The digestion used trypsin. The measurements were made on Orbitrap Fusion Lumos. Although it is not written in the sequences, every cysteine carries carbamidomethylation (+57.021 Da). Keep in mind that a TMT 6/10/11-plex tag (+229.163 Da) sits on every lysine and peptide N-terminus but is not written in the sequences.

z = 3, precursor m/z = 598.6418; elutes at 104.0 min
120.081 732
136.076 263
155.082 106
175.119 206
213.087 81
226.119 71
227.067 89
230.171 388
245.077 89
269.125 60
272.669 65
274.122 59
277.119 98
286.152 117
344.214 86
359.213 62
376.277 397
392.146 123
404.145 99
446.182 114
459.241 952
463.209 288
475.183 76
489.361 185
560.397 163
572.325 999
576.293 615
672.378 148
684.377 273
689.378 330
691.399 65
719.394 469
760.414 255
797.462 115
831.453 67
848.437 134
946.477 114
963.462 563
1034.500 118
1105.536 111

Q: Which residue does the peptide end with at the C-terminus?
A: R, that is, arginine.

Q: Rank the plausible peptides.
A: NDIFEDAAILCQR [confident]

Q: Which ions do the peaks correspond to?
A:
* 175.119 = y1
* 463.209 = y3
* 576.293 = y4
* 689.378 = y5
* 760.414 = y6
* 831.453 = y7
* 946.477 = y8
* 344.214 = b1
* 459.241 = b2
* 572.325 = b3
* 719.394 = b4
* 848.437 = b5
* 963.462 = b6
* 1034.500 = b7
* 1105.536 = b8
* 286.152 = y2-NH3
* 446.182 = y3-NH3
* 691.399 = a4
* 227.067 = int(ED-H2O)
* 245.077 = int(ED)
* 274.122 = int(LC)
* 277.119 = int(FE)
* 392.146 = int(FED)
* 120.081 = F immonium
* 230.171 = cleaved tag